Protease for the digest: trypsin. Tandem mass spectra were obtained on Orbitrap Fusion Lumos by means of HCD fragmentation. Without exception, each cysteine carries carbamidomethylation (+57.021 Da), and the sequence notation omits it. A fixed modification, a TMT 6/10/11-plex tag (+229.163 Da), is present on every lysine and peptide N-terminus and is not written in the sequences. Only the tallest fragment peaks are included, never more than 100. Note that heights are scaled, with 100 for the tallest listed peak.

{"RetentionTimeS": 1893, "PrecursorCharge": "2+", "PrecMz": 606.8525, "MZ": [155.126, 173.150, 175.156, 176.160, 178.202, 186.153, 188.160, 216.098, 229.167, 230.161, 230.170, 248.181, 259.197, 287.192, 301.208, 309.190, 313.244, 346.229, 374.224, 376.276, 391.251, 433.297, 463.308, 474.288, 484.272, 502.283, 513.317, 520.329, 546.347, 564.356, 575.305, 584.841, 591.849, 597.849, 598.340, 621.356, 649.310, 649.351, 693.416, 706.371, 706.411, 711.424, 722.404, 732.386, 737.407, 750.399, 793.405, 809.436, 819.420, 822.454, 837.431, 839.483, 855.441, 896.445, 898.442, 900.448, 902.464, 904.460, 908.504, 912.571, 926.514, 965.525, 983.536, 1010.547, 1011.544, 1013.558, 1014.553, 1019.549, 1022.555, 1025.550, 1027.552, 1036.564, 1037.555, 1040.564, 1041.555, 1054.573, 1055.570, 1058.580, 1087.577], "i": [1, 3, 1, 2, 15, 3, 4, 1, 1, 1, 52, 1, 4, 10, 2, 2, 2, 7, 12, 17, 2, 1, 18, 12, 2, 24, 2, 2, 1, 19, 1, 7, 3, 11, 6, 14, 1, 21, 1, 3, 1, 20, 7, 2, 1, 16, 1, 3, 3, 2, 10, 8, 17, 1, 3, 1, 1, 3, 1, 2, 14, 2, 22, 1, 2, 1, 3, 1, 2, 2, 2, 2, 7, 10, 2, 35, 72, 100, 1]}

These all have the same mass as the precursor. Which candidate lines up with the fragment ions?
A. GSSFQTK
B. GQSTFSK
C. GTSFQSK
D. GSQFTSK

D
Counting the matched b and y ions gives 6 for A, 8 for B, 6 for C and 12 for D.

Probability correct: 99%
Assignments:
  230.170 tag ion
  502.283 b(3)
  649.351 b(4)
  711.424 y(4)
  564.356 y(3)
  463.308 y(2)
  376.276 y(1)
  750.399 b(5)
  621.356 a(4)
  926.514 y(6)
  474.288 a(3)
  374.224 b(2)
  597.849 p-H2O^2
  287.192 b(1)
  837.431 b(6)
  839.483 y(5)
  346.229 a(2)
  722.404 a(5)
  598.340 p-NH3^2
  259.197 a(1)
  809.436 a(6)
  819.420 b(6)-H2O
  732.386 b(5)-H2O
  484.272 b(3)-H2O
  822.454 y(5)-NH3
  908.504 y(6)-H2O
  546.347 y(3)-H2O
  693.416 y(4)-H2O